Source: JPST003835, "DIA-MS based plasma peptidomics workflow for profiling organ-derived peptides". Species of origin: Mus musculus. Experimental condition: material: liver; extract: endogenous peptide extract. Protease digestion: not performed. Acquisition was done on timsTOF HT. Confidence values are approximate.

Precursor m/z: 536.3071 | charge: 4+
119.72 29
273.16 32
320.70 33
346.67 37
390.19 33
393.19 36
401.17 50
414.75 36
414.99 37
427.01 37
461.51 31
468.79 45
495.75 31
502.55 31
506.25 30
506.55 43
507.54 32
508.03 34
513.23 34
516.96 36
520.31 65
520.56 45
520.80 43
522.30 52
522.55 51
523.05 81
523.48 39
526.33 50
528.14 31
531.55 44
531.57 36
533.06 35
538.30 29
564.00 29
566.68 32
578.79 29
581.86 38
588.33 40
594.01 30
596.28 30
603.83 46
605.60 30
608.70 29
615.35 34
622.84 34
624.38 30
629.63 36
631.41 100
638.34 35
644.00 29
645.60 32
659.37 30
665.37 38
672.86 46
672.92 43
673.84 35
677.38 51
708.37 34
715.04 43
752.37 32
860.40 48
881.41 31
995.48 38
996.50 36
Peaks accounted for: [(461.51, "y17++++"), (468.79, "b9++"), (508.03, "y19++++"), (520.31, "prec-CH4SO++++"), (520.56, "prec-CH4SO++++ 13C"), (603.83, "y11++"), (631.41, "b12++"), (752.37, "y7"), (881.41, "y8")]
Putative peptide: LSVKAKTAHIVLEDGTKM(+15.99)KG (uncertain, 60%); none of these (uncertain, 40%)